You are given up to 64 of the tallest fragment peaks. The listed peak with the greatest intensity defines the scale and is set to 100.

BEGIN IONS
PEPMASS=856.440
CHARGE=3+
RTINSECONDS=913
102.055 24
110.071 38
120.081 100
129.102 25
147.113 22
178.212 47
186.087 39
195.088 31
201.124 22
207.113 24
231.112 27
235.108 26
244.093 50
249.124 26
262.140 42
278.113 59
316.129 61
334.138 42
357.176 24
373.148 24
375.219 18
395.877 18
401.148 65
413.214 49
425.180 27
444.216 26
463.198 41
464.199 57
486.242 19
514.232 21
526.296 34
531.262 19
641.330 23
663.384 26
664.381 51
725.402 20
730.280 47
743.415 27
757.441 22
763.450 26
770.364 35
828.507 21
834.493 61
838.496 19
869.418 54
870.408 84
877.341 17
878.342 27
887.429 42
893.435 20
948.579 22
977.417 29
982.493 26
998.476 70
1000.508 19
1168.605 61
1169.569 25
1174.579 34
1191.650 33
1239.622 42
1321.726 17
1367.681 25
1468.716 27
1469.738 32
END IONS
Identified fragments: y1 147.113, y3 413.214, y3^2+ 207.113, y4 526.296, y5 641.330, y6 770.364, y8 998.476, y10 1168.605, y11 1239.622, y13 1367.681, y14 1468.716, b5 531.262, b8 887.429, b9 1000.508, y1-H2O 129.102, b4-NH3 401.148, b5-NH3 514.232, b8-H2O 869.418, b8-NH3 870.408, b9-H2O 982.493, int. LNE 357.176, imm(E) 102.055, imm(H) 110.071
Likeliest peptide: QAAM[+15.9949]ILNELVTGAAGLEVEDLHEK (confidence 99%)
PTMs: oxidation on M4
Molecular formula: C110H183N29O39S
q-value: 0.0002
Measured neutral mass: 2566.298 Da
Residues the ladder does not order: Q1-I5, L6-E8, G12-A13, G15-L16, E17-V18, H22-E23

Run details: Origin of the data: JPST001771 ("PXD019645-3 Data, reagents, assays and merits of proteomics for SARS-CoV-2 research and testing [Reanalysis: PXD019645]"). Sample details: material: cells. Proteins were subjected to digestion with trypsin. Spectra from Orbitrap Fusion Lumos.